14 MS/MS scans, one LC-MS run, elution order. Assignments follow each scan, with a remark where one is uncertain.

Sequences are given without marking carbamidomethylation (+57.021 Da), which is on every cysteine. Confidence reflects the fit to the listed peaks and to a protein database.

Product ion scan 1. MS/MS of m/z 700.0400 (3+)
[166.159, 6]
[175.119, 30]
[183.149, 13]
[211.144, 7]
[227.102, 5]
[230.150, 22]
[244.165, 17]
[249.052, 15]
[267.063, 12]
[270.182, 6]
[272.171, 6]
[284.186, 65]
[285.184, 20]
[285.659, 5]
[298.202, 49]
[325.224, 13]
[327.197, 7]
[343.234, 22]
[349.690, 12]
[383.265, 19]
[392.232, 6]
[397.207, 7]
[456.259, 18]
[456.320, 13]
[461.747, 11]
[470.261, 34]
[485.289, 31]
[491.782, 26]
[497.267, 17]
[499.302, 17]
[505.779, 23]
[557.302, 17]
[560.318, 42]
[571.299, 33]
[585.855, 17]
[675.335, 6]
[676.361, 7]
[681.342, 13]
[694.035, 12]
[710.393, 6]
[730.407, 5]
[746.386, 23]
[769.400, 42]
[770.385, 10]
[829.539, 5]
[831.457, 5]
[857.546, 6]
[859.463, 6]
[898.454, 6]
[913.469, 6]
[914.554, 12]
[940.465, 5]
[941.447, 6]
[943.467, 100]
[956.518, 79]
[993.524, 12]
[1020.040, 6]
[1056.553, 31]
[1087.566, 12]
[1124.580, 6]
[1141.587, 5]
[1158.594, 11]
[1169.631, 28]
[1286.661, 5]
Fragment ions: 175.12 -> y1 | 560.32 -> y5 | 675.34 -> y6 | 746.39 -> y7 | 859.46 -> y8 | 956.52 -> y9 | 1087.57 -> y10 | 1158.59 -> y11 | 1286.66 -> y12 | 285.66 -> b4^2 | 349.69 -> b5^2 | 470.26 -> b7^2 | 505.78 -> b8^2 | 1141.59 -> b9 | 571.30 -> b9^2 | 676.36 -> b11^2 | 769.40 -> b13^2 | 456.26 -> y4-NH3 | 681.34 -> b5-NH3 | 461.75 -> b7-NH3^2 | 993.52 -> b8-NH3 | 497.27 -> b8-NH3^2 | 1124.58 -> b9-NH3 | 694.04 -> prec-NH3^3 | 183.15 -> int(PL-CO) | 211.14 -> int(PL) | 397.21 -> int(PLAD)
ID: RRQEQIQAMPLADSQAVR selected as M+1
ID confidence: 90%

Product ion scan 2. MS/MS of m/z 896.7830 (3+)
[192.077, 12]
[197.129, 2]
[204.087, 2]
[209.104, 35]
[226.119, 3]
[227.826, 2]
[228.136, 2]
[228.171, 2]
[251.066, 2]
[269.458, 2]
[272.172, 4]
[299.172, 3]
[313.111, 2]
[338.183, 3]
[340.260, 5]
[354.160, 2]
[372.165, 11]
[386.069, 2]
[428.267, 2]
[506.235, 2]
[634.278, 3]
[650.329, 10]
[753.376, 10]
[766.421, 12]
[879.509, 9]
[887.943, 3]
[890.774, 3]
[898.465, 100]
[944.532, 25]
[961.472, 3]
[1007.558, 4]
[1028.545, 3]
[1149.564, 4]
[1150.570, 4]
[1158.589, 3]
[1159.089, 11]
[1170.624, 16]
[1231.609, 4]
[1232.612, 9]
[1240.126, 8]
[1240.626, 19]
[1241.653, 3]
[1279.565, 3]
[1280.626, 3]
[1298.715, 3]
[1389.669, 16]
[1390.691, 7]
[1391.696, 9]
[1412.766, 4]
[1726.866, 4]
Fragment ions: 338.18 -> y2 | 766.42 -> y6 | 879.51 -> y7 | 1007.56 -> y8 | 1170.62 -> y9 | 1298.72 -> y10 | 1412.77 -> y11 | 1726.87 -> y14 | 1158.59 -> y20^2 | 1240.13 -> y21^2 | 209.10 -> b2 | 372.17 -> b3 | 961.47 -> b9 | 1149.56 -> y20-H2O^2 | 1231.61 -> y21-NH3^2 | 354.16 -> b3-H2O | 890.77 -> prec-NH3^3 | 1159.09 -> y20^2 13C | 1240.63 -> y21^2 13C
ID: AHYGGFTVQNEANKYQISVNKYR selected as M+1
ID confidence: 85%

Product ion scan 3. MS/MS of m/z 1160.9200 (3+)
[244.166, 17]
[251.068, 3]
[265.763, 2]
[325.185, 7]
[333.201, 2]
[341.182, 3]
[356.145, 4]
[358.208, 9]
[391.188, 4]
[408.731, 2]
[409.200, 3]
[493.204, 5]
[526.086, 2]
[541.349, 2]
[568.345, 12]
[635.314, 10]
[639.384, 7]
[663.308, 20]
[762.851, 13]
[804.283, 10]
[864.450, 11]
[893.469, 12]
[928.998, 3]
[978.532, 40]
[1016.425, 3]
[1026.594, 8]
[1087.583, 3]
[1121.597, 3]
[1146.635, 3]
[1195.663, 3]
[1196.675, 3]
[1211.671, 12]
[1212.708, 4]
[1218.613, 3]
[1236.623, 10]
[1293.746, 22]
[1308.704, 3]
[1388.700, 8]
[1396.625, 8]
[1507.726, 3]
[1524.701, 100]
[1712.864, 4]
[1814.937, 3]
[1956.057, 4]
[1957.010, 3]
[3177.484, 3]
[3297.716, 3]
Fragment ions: 244.17 -> y2 | 358.21 -> y3 | 568.35 -> y5 | 639.38 -> y6 | 1196.68 -> y11 | 1293.75 -> y12 | 893.47 -> y16^2 | 929.00 -> y17^2 | 1956.06 -> y18 | 978.53 -> y18^2 | 341.18 -> y3-NH3 | 1507.73 -> b11-H2O | 356.15 -> int(PEE) | 493.20 -> int(PEEH)
ID: (ac)-IWHHSFYNELRVAPEEHPTLLTEAPLNPK
ID confidence: 90%

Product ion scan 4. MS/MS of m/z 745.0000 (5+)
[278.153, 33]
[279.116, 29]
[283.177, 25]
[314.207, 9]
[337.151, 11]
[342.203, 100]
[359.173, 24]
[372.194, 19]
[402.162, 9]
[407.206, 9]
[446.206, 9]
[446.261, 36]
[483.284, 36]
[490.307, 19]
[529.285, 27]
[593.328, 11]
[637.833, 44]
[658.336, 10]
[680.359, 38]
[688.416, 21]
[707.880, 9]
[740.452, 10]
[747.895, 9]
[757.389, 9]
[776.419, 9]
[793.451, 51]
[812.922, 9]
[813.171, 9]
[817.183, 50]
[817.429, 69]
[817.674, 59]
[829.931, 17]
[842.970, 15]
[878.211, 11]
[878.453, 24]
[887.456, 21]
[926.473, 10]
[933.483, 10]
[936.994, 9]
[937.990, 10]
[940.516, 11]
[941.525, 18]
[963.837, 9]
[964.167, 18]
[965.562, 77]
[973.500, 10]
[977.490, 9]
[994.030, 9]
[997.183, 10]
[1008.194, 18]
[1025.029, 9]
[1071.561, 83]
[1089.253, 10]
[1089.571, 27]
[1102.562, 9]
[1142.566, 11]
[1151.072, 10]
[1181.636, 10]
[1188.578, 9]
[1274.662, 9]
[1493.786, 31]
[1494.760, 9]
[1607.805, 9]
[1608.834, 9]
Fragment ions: 278.15 -> y2 | 490.31 -> y4 | 740.45 -> y6 | 965.56 -> y8 | 483.28 -> y8^2 | 1181.64 -> y10 | 1493.79 -> y13 | 936.99 -> y16^2 | 342.20 -> b3 | 314.21 -> a3 | 359.17 -> int(PFN) | 446.21 -> int(PFNS) | 688.42 -> int(PQHLLV)
ID: IVEIPFNSTNKYQLSIHKNPNTSEPQHLLVMK selected as M+1
ID confidence: 85%

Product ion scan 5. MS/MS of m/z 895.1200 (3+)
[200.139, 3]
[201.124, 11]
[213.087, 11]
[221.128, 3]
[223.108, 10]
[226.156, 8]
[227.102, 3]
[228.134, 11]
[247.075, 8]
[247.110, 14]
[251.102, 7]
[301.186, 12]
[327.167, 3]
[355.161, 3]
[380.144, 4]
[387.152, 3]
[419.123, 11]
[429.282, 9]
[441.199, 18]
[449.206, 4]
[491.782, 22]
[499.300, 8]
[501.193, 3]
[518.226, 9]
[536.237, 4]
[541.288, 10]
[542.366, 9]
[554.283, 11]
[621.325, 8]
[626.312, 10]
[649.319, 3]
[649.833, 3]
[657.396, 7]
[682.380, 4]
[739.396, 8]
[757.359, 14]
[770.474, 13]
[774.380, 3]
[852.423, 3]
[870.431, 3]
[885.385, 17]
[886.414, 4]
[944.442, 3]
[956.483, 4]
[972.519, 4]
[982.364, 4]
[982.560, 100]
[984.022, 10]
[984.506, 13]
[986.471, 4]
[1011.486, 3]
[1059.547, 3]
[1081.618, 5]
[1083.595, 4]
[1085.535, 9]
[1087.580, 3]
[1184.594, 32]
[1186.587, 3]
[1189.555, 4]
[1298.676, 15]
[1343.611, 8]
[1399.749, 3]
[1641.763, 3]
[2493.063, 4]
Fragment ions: 301.19 -> y3 | 429.28 -> y4 | 542.37 -> y5 | 657.40 -> y6 | 770.47 -> y7 | 982.56 -> y9 | 491.78 -> y9^2 | 1081.62 -> y10 | 419.12 -> b4 | 1343.61 -> b13 | 226.16 -> y2-H2O | 441.20 -> int(PDLD) | 554.28 -> int(PDLDI) | 626.31 -> int(PKVEGD) | 682.38 -> int(PDLDIK)
ID: GDMDVSLPKVEGDMQVPDLDIKGPK
ID confidence: 90%

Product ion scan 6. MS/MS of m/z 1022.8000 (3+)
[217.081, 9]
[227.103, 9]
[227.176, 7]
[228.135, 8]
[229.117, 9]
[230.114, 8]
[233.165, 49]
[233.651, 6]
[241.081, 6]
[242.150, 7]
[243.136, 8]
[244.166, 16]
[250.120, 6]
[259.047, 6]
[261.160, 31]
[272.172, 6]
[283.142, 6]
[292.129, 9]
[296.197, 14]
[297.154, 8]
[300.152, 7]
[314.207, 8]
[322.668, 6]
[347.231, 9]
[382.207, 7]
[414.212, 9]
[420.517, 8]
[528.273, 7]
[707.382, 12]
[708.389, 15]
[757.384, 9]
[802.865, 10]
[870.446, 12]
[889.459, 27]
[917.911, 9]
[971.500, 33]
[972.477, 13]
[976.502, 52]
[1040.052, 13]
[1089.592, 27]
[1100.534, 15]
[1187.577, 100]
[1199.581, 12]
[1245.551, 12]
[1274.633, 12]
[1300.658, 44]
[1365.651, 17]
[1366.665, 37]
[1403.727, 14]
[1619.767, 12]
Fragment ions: 707.38 -> y5 | 870.45 -> y6 | 971.50 -> y7 | 1100.53 -> y8 | 1187.58 -> y9 | 1300.66 -> y10 | 261.16 -> b2 | 233.17 -> a2
ID: LFEGEN(deam)EHLSSMNNYLSETYQEFRK
ID confidence: 35%
Next best: LFEGENEHLSSMN(deam)NYLSETYQEFRK (prob. 30%); LFEGENEHLSSMNNYLSETYQEFRK selected as M+1 (prob. 15%); LFEGENEHLSSMNN(deam)YLSETYQEFRK (prob. 10%)

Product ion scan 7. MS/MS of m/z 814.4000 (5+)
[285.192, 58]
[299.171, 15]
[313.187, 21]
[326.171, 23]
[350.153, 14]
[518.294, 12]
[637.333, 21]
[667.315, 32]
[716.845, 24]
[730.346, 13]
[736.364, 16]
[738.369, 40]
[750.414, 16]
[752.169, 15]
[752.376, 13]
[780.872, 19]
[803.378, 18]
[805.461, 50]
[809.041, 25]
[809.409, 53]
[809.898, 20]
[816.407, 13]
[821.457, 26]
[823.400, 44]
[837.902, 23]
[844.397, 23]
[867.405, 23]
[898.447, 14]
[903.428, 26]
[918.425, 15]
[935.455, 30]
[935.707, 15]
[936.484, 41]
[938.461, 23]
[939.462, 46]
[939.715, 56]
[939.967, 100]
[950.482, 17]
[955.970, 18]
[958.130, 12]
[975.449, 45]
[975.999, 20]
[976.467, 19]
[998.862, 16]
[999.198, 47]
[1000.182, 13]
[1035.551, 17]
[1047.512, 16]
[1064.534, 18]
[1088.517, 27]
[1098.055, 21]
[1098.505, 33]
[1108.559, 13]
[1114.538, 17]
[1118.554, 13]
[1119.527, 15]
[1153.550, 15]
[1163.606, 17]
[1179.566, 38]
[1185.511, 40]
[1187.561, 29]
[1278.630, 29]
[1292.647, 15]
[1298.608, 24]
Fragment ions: 518.29 -> y4 | 736.36 -> y6 | 823.40 -> y7 | 936.48 -> y8 | 1035.55 -> y9 | 1163.61 -> y10 | 1292.65 -> y11 | 939.97 -> y16^2 | 313.19 -> b4 | 1179.57 -> b11 | 1153.55 -> y20-H2O^2 | 1298.61 -> b12-H2O | 285.19 -> a4 | 326.17 -> int(PVE)
ID: AAAVPVEFQEHHLSEVQN(deam)MASEEKLEQVLSSMKENK
ID confidence: 50%
Next best: AAAVPVEFQEHHLSEVQ(deam)NMASEEKLEQVLSSMKENK (prob. 25%); AAAVPVEFQ(deam)EHHLSEVQNMASEEKLEQVLSSMKENK (prob. 10%); AAAVPVEFQEHHLSEVQNMASEEKLEQVLSSMKENK selected as M+1 (prob. 5%)

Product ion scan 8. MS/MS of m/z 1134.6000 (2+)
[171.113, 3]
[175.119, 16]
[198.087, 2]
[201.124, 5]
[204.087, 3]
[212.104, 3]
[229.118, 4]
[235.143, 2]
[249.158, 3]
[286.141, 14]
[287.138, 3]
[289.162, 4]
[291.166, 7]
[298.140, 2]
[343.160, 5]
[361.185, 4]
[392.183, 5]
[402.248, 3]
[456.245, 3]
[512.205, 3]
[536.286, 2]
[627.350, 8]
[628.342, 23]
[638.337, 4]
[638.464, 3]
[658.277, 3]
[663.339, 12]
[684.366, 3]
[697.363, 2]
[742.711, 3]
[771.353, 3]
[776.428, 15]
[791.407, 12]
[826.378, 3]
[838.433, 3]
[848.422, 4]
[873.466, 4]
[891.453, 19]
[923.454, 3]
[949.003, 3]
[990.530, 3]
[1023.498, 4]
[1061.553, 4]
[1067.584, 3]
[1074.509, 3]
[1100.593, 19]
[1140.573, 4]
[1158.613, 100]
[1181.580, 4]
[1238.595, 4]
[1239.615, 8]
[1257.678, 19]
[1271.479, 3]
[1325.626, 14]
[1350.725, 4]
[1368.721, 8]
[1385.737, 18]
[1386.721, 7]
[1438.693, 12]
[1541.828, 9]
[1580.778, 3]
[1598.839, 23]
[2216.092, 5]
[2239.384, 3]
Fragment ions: 175.12 -> y1 | 289.16 -> y3 | 402.25 -> y4 | 663.34 -> y7 | 776.43 -> y8 | 891.45 -> y9 | 990.53 -> y10 | 1061.55 -> y11 | 1158.61 -> y12 | 1257.68 -> y13 | 1385.74 -> y14 | 1541.83 -> y16 | 1598.84 -> y17 | 171.11 -> b2 | 286.14 -> b3 | 456.25 -> b5 | 1368.72 -> y14-NH3 | 684.37 -> y14-H2O^2 | 791.41 -> y17-NH3^2 | 838.43 -> b18-NH3^2 | 201.12 -> int(IS) | 229.12 -> int(LD) | 343.16 -> int(DLGG)
ID: GLDLGGR(cit)GGVQVPAVDISSSLGGR
ID confidence: 98%

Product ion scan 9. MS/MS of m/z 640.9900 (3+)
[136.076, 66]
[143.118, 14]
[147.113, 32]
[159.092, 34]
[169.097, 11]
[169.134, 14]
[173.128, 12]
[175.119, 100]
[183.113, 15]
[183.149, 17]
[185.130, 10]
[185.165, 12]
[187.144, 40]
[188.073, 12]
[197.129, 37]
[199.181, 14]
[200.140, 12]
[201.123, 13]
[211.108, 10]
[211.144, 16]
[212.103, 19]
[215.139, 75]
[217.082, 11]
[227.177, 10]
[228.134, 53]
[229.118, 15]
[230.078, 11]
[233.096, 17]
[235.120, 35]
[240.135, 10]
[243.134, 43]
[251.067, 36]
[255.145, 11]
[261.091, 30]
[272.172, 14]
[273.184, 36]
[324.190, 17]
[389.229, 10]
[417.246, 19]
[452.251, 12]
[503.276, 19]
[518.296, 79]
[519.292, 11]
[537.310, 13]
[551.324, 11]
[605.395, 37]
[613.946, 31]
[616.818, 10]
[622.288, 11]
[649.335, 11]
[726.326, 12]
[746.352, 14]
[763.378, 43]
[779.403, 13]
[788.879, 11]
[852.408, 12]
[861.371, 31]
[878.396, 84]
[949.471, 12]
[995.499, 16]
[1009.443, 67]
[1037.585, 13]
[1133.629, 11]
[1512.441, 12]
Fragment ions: 175.12 -> y1 | 417.25 -> y3 | 518.30 -> y4 | 649.34 -> y5 | 763.38 -> y6 | 878.40 -> y7 | 1009.44 -> y8 | 243.13 -> b2 | 746.35 -> y6-NH3 | 861.37 -> y7-NH3 | 324.19 -> b3-H2O | 452.25 -> b4-H2O | 551.32 -> b5-H2O | 215.14 -> a2
ID: ELVQVQTLMDNMTLER selected as M+1
ID confidence: 85%

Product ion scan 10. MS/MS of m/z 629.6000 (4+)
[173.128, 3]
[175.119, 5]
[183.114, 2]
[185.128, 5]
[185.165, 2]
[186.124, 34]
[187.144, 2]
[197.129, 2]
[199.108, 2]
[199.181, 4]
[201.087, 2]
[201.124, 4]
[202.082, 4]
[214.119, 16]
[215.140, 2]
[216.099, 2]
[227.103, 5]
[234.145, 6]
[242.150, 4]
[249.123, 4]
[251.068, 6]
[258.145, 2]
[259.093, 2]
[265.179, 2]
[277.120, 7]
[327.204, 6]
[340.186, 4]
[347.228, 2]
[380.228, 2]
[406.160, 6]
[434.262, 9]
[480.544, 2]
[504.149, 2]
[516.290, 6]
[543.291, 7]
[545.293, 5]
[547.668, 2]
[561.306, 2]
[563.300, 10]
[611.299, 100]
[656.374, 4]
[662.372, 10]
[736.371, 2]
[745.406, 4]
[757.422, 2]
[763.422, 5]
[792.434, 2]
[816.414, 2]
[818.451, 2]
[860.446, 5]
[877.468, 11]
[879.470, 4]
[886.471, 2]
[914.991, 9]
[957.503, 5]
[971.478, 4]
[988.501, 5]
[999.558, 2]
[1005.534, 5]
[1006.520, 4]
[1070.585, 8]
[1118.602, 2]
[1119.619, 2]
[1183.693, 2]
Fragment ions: 234.15 -> y2 | 347.23 -> y3 | 434.26 -> y4 | 563.30 -> y5 | 662.37 -> y6 | 763.42 -> y7 | 1006.52 -> y9 | 214.12 -> b2 | 327.20 -> b3 | 545.29 -> y5-H2O | 745.41 -> y7-H2O | 860.45 -> y8-H2O | 988.50 -> y9-H2O | 879.47 -> y17-NH3^2 | 380.23 -> b4-H2O | 611.30 -> b6-NH3 | 186.12 -> a2 | 173.13 -> int(TV-CO) | 183.11 -> int(TV-H2O) | 185.13 -> int(IA) | 187.14 -> int(TI-CO) | 197.13 -> int(TI-H2O) | 201.09 -> int(AE) | 201.12 -> int(TV) | 215.14 -> int(TI) | 242.15 -> int(LQ)
ID: NVIAETIKGQTGAILQDTVESLSK
ID confidence: 90%

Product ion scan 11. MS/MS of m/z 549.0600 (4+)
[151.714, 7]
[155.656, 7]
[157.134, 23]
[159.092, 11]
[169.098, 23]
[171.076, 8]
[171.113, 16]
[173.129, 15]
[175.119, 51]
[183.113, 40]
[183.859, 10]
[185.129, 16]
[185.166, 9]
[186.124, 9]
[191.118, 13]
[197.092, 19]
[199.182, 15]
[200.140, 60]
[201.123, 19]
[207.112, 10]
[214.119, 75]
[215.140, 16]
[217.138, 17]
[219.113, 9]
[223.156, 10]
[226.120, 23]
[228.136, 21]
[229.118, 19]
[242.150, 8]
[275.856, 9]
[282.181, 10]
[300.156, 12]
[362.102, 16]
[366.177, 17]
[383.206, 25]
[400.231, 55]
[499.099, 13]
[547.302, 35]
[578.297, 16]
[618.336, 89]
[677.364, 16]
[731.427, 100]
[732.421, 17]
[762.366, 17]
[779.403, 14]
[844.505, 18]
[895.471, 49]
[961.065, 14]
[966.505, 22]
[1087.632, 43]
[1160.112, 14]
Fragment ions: 175.12 -> y1 | 400.23 -> y3 | 547.30 -> y4 | 618.34 -> y5 | 731.43 -> y6 | 844.51 -> y7 | 1087.63 -> y9 | 214.12 -> b2 | 383.21 -> y3-NH3 | 197.09 -> b2-NH3 | 186.12 -> a2 | 157.13 -> int(AL-CO) | 185.13 -> int(AL) | 191.12 -> int(AF-CO) | 200.14 -> int(NL-CO) | 201.12 -> int(LD-CO) | 215.14 -> int(LT) | 219.11 -> int(AF) | 226.12 -> int(PQ) | 228.14 -> int(NL) | 229.12 -> int(LD) | 300.16 -> int(LDA) | 366.18 -> int(HLD)
ID: VNLDALTQHLDKILAFPQR selected as M+1
ID confidence: 85%

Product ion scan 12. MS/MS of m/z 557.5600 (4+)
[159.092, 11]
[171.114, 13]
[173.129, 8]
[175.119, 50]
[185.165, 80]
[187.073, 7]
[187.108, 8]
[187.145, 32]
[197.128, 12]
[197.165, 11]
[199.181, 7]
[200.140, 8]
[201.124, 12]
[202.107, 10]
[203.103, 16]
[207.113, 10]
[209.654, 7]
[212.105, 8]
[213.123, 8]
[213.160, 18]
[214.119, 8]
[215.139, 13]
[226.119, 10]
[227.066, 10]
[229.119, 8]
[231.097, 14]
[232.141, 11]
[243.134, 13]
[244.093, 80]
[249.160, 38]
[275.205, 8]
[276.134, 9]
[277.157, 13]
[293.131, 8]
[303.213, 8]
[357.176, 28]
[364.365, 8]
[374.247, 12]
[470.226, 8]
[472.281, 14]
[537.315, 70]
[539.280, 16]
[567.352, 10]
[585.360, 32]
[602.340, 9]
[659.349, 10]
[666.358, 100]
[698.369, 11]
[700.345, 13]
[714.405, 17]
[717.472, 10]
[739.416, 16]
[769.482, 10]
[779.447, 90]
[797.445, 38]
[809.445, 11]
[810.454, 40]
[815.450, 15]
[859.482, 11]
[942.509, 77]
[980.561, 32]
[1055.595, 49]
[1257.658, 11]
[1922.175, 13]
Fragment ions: 175.12 -> y1 | 303.21 -> y2 | 374.25 -> y3 | 537.32 -> y4 | 666.36 -> y5 | 779.45 -> y6 | 942.51 -> y7 | 1055.60 -> y8 | 231.10 -> b2 | 472.28 -> b4 | 585.36 -> b5 | 714.41 -> b6 | 815.45 -> b7 | 567.35 -> b5-H2O | 797.45 -> b7-H2O | 203.10 -> a2 | 187.15 -> int(TI-CO) | 197.13 -> int(TI-H2O) | 200.14 -> int(AK) | 201.12 -> int(ID-CO) | 215.14 -> int(TI) | 229.12 -> int(ID) | 243.13 -> int(LE) | 244.09 -> int(DQ) | 249.16 -> int(LY-CO) | 277.16 -> int(LY) | 357.18 -> int(IDQ)
ID: TEKLLETIDQLYLEYAKR selected as M+1
ID confidence: 90%

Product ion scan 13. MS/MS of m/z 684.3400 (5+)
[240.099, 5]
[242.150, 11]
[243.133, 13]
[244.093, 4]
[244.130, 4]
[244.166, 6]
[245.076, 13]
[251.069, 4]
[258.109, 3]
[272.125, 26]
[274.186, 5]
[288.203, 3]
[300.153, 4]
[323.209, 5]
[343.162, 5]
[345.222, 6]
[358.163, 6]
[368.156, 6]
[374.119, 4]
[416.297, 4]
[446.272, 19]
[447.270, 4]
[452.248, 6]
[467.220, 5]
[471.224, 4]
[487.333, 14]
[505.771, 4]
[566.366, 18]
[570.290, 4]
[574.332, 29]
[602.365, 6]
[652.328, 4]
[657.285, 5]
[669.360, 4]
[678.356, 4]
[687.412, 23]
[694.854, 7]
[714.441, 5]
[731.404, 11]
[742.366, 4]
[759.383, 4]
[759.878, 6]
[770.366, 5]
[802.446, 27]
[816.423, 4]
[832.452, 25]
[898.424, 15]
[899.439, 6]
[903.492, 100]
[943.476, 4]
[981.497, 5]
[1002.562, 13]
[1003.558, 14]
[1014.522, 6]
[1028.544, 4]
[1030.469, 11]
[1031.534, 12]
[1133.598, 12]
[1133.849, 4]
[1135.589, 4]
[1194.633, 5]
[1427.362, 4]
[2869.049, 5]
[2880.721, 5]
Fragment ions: 288.20 -> y2 | 416.30 -> y3 | 487.33 -> y4 | 602.37 -> y5 | 731.40 -> y6 | 832.45 -> y7 | 903.49 -> y8 | 452.25 -> y8^2 | 1031.53 -> y9 | 694.85 -> y12^2 | 759.38 -> y13^2 | 570.29 -> b5 | 669.36 -> b6 | 1014.52 -> y9-NH3 | 652.33 -> b6-NH3 | 358.16 -> int(VEE) | 374.12 -> int(EDE) | 759.88 -> y13^2 13C
ID: ALEQQVEEMKTQLEELEDELQATEDAKLR selected as M+1
ID confidence: 75%
Next best: ALEQQVEEMKTQ(deam)LEELEDELQATEDAKLR (prob. 15%)

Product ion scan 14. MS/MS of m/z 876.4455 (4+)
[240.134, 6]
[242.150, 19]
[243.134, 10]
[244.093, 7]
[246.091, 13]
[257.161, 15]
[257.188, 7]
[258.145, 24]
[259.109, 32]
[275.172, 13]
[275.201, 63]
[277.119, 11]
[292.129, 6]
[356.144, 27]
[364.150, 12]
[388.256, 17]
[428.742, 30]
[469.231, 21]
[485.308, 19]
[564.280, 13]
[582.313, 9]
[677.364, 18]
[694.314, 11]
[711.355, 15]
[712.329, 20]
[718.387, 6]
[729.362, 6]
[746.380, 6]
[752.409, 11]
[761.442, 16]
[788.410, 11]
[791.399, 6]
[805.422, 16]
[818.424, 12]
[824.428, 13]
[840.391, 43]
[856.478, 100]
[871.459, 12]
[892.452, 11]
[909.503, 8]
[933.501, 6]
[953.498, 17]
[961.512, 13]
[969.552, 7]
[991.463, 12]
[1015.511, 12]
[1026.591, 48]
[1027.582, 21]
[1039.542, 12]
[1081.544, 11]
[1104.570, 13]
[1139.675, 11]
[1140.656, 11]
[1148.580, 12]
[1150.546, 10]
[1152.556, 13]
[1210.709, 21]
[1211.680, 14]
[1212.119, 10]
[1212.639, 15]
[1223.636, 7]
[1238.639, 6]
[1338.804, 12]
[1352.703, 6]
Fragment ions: 275.17 -> y2 | 388.26 -> y3 | 856.48 -> y7 | 428.74 -> y7^2 | 1026.59 -> y9 | 1139.68 -> y10 | 1210.71 -> y11 | 1338.80 -> y12 | 277.12 -> b2 | 364.15 -> b3 | 712.33 -> b6 | 840.39 -> b7 | 1081.54 -> b9 | 257.16 -> y2-H2O | 258.15 -> y2-NH3 | 259.11 -> b2-H2O | 694.31 -> b6-H2O | 1150.55 -> b10-H2O | 242.15 -> int(QL) | 243.13 -> int(EL) | 244.09 -> int(EN) | 292.13 -> int(YQ) | 356.14 -> int(PEE) | 469.23 -> int(LPEE) | 582.31 -> int(PEELI)
ID: (ac)-SFSGKYQLQSQENFEAFMKAIGLPEELIQK
ID confidence: 90%

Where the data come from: The sample was obtained from Homo sapiens. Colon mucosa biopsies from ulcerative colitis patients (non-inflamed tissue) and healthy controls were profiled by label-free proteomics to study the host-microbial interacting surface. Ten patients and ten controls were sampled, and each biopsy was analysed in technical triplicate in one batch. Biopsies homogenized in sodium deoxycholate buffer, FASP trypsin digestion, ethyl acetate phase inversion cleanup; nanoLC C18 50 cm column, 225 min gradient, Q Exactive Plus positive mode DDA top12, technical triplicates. Digest: trypsin. The method of fragmentation was HCD.